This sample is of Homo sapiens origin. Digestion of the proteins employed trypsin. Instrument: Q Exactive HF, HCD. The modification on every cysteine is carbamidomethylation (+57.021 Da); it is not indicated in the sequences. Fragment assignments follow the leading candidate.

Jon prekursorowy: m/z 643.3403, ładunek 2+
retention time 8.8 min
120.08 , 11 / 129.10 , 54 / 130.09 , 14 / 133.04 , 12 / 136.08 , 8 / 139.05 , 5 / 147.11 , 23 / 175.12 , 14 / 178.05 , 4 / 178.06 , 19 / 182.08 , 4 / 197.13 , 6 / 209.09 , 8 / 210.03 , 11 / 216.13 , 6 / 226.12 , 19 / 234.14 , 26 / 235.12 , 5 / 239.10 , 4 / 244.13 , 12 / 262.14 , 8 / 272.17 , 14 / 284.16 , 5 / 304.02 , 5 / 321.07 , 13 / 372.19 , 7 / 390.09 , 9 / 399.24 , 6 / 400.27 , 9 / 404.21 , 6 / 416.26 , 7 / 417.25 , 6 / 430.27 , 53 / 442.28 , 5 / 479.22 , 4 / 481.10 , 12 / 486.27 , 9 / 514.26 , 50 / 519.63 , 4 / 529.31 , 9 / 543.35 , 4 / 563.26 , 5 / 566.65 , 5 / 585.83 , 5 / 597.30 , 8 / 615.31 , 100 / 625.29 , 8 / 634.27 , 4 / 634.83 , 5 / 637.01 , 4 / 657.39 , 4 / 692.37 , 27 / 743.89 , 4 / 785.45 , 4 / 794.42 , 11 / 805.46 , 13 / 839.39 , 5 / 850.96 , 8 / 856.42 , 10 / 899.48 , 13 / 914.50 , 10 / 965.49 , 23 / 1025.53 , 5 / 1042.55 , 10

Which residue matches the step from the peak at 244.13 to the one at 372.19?
The spacing of 128.06 matches glutamine (Q), whose residue mass is 128.06.

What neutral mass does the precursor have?
1284.666 Da, obtained as 2 × (m/z − 1.00728).

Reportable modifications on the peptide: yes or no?
Modifications to report: none.

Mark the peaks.
y1-H2O 129.10, y4 430.27, KQEQ internal 514.26, y2 234.14, y1 147.11, b2-H2O 226.12, y1-NH3 130.09, b2 244.13, y8 914.50, b7 856.42, y9 1042.55, b3 372.19, a2 216.13, b7-NH3 839.39, y10++ 585.83, precursor-NH3++ 634.83, PVS internal 284.16, y9-NH3 1025.53, y6 657.39, y7 785.45, y5 543.35

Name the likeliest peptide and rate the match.
DKQEQNIPVSK (0.99)

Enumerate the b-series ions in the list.
b2, b3 and b7.